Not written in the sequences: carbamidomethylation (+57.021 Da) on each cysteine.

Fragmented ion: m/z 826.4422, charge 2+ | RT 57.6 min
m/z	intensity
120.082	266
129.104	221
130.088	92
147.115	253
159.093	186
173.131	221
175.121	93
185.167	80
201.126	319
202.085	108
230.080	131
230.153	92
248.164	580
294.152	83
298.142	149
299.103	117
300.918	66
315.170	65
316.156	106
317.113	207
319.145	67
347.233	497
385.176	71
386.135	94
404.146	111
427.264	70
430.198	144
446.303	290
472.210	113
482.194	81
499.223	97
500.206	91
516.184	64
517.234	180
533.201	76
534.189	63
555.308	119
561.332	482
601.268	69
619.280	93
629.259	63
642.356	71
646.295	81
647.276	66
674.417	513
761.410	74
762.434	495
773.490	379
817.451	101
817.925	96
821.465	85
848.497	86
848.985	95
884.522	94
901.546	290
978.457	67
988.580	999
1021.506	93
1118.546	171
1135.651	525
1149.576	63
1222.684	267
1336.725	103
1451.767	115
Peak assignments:
147.12,y1
248.16,y2
347.23,y3
446.30,y4
561.33,y5
674.42,y6
773.49,y7
901.55,y8
988.58,y9
1135.65,y10
1222.68,y11
1336.73,y12
1451.77,y13
201.13,b2
316.16,b3
430.20,b4
517.23,b5
978.46,b9
129.10,y1-18
130.09,y1-17
230.15,y2-18
884.52,y8-17
298.14,b3-18
499.22,b5-18
500.21,b5-17
646.30,b6-18
647.28,b6-17
173.13,a2
817.93,parent-17^2
202.09,NS internal
230.08,DN internal
299.10,SDN-18 internal
315.17,SQV internal
317.11,SDN internal
404.15,SDNS internal
120.08,immonium F
Ranked matches: {"LSDNSFSQVIDVVTK": 0.99}
Elemental formula: C72H118N18O26
Calculated monoisotopic mass: 1650.8465 Da
Precursor mass error: +14.1 ppm
Backbone bonds with an ion: 13 of 14
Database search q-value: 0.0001
Taxon: Carnobacterium maltaromaticum
Order not shown by the fragments: L1-S2

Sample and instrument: Conditions of this sample: material: bacterial cells; medium: meat simulation medium; time: exponential growth phase. Protease: trypsin. Peptides were fragmented with HCD and the spectra were recorded on Q Exactive HF-X.